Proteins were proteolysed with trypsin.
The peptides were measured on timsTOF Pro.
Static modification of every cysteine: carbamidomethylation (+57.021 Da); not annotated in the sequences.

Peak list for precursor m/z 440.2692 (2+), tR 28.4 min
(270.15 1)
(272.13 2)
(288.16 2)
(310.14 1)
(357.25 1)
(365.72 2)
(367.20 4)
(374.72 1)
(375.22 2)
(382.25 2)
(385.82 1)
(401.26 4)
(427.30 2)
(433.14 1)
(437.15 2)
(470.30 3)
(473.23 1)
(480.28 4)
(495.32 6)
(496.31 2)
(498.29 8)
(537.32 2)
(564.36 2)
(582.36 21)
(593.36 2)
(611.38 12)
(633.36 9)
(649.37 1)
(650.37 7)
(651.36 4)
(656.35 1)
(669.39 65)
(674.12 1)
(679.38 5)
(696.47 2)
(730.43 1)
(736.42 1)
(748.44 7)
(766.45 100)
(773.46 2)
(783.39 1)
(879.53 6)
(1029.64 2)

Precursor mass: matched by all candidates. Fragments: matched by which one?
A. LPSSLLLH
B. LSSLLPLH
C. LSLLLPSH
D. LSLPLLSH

A, namely LPSSLLLH. b and y ion matches: 7 for A, 2 for B, 1 for C and 1 for D.

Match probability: 99%
Ion assignments:
382.25 → y3
495.32 → y4
582.36 → y5
669.39 → y6
766.45 → y7
498.29 → b5
611.38 → b6
564.36 → y5-H2O
748.44 → y7-H2O
374.72 → y7-H2O^2+
367.20 → b4-H2O
480.28 → b5-H2O
593.36 → b6-H2O
879.53 → p